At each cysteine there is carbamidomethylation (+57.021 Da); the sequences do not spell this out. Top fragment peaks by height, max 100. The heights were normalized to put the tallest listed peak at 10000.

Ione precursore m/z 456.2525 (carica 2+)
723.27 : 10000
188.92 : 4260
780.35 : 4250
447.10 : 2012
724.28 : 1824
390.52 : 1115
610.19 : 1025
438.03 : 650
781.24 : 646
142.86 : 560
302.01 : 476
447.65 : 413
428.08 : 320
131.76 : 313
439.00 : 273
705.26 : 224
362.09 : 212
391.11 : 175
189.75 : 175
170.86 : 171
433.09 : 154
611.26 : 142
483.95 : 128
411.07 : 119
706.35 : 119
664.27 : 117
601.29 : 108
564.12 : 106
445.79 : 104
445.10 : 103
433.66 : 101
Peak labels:
131.76 → y1
188.92 → y2
302.01 → y3
362.09 → b6^2+
390.52 → b7^2+
447.10 → precursor-H2O^2+
610.19 → b5
611.26 → b5 isotope
705.26 → b6-H2O
706.35 → b6-H2O isotope
723.27 → b6
724.28 → b6 isotope
780.35 → b7
781.24 → b7 isotope
Best hit: HPLDFIGL
How sure: 99%
PTMs: none | Calculated monoisotopic mass: 910.4913 Da | Error: -0.9 ppm | Matched intensity: 88% | Cleavages seen: 3 of 7 | Precursor neutral mass: 910.490 Da | Residues the ladder does not order: H1-F5

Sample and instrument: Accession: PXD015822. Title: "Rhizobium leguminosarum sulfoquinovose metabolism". Sample organism: Rhizobium cf. leguminosarum. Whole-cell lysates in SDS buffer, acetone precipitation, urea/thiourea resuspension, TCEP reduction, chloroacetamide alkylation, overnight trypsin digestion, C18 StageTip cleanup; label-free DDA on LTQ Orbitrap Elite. The sample: material: whole cell lysate; treatment: sulfoquinovose. Proteins were subjected to digestion with trypsin. The fragmentation method was CID, and the measurements were made on LTQ Orbitrap Elite. Fragment masses are of low resolution, good to about 0.5 m/z.